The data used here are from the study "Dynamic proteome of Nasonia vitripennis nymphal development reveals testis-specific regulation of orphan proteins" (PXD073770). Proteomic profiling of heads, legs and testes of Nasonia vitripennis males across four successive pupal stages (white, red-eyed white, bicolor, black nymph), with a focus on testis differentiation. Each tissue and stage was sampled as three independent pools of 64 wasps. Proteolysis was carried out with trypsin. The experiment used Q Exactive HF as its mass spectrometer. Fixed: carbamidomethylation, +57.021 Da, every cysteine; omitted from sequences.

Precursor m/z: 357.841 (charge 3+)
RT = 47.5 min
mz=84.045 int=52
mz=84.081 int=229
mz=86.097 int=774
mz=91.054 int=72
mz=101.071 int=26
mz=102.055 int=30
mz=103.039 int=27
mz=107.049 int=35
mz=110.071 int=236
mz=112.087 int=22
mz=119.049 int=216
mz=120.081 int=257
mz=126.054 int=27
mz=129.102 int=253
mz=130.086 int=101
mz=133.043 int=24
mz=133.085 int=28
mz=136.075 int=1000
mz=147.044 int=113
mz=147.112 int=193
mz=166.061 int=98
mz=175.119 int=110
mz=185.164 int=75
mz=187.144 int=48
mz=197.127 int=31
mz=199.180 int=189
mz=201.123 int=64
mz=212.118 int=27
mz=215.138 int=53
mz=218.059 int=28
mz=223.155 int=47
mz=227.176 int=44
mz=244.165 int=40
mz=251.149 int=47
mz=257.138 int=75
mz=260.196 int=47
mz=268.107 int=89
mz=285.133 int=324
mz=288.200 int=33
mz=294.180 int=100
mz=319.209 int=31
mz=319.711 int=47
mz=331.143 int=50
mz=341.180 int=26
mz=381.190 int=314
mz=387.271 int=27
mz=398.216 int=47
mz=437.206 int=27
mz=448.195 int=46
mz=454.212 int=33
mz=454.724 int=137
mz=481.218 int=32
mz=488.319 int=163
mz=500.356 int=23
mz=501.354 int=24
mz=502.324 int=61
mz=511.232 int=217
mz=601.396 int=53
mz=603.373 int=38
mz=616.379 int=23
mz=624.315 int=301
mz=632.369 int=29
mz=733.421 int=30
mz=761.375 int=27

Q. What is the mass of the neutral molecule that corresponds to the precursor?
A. 1070.501 Da, where the mass equals 3 times (m/z − 1.00728).

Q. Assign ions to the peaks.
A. 147.112: y1 | 294.180: y2 | 454.212: y3 | 511.232: y4 | 624.315: y5 | 761.375: y6 | 381.190: y6^2 | 454.724: y7^2 | 448.195: b3 | 129.102: y1-18 | 130.086: y1-17 | 218.059: internal GC | 223.155: internal HI-28 | 251.149: internal HI | 257.138: internal FH-28 | 285.133: internal FH | 331.143: internal IGC | 398.216: internal FHI | 84.081: K-17 immonium | 86.097: L/I immonium | 110.071: H immonium | 120.081: F immonium | 133.043: C(cam) immonium | 136.075: Y immonium

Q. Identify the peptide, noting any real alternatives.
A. YFHIGCFK 0.99

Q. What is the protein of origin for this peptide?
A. Actin-binding LIM protein 2 (A0A7M7H5L4), residues 77 to 84 (shared; other genes: 11).